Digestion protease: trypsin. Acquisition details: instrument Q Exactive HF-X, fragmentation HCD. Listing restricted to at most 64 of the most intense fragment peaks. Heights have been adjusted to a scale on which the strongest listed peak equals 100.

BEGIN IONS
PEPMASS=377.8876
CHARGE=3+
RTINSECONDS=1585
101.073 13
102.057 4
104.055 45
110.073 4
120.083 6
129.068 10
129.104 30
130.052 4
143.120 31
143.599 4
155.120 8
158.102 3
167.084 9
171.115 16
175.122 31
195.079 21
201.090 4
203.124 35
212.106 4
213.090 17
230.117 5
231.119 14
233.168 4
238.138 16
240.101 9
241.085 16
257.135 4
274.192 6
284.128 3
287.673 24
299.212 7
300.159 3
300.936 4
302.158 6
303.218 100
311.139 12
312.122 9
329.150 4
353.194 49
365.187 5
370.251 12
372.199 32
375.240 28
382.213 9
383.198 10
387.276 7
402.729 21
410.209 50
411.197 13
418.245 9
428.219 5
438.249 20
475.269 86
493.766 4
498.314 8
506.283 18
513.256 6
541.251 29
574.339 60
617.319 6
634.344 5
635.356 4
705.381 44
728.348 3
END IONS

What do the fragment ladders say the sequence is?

The 3+ precursor ion, m/z 377.8876, has neutral mass 1130.641 Da.

Take water plus a proton (19.018) as the start and read the y series from the C-terminus:
y1 175.122: +156.104 = R
y2 274.192: +99.070 = V
y3 375.240: +101.048 = T
y4 506.283: +131.043 = M
y5 634.344: +128.061 = Q
What remains between the final y ion and the whole peptide (MH+)? 497.30 = a gap, left open

Here is the b series, read from the N-terminus and starting from a proton (1.007):
b ion 299.212: +298.205 = a gap, left open
b ion 370.251: +71.039 = A
b ion 498.314: +128.063 = Q

Together the steps give [gap 298.205]AQQMTVR, with each open stretch written as its mass.

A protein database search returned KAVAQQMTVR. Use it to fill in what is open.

- KAV: calculated 298.200, observed 298.205
Whole peptide: calculated 1130.623 Da, measured 1130.641.

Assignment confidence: 99%
Annotated peaks:
| m/z | ion |
|---|---|
| 101.073 | Imm-Q |
| 104.055 | Imm-M |
| 175.122 | y1 |
| 274.192 | y2 |
| 299.212 | b3 |
| 370.251 | b4 |
| 375.240 | y3 |
| 493.766 | y9-NH3^2+ |
| 498.314 | b5 |
| 506.283 | y4 |
| 617.319 | y5-NH3 |
| 634.344 | y5 |
Probably mixed in: QEAVMVGDKR/3 at m/z 378.20, with y2 303.218, b3 329.150, y3 418.245, b4 428.219, y4 475.269, y5 574.339, y6 705.381